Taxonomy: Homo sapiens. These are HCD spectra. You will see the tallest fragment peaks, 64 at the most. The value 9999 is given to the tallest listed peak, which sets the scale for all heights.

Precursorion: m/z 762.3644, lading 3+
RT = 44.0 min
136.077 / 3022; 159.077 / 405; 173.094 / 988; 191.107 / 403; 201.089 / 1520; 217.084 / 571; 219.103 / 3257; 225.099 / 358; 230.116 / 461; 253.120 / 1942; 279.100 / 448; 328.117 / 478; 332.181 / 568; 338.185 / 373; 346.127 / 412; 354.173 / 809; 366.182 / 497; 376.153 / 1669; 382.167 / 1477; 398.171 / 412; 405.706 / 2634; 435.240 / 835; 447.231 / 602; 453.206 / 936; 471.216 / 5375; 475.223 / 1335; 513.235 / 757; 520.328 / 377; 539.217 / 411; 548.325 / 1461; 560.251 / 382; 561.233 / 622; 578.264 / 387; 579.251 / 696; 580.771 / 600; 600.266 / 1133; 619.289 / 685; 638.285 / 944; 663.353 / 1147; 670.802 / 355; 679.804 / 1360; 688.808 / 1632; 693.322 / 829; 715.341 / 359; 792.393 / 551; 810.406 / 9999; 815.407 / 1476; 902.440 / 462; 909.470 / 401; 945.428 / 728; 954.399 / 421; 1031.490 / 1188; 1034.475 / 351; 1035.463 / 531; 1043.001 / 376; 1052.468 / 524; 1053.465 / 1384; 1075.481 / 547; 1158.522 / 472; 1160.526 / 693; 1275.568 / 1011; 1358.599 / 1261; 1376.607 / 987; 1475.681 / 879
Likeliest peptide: AEFDRPVSEEDTVPLSHLDE
Match confidence: almost certain, 99%
Other candidates: none found
Mods: none
Formula: C98H149N25O38
Calculated monoisotopic mass: 2284.0495 Da
Error: +9.5 ppm
Protein's organism: Homo sapiens
Precursor neutral mass: 2284.071 Da
Interpreted peaks:
ion	m/z
y(4)	513.235
y(5)	600.266
y(7)	810.406
y(7)++	405.706
y(8)	909.470
y(18)++	1043.001
b(2)	201.089
b(5)	619.289
b(7)	815.407
b(8)	902.440
b(9)	1031.490
b(10)	1160.526
b(10)++	580.771
b(11)	1275.568
b(11)++	638.285
b(12)	1376.607
b(12)++	688.808
b(13)	1475.681
y(7)-H2O	792.393
y(18)-NH3++	1034.475
b(12)-H2O	1358.599
b(12)-H2O++	679.804
a(2)	173.094
int. SE	217.084
int. SH	225.099
int. SEE-H2O	328.117
int. LSH	338.185
int. SEE	346.127
int. HLD	366.182
int. PLSH	435.240
int. PLSHL	548.325
int. PLSHLD	663.353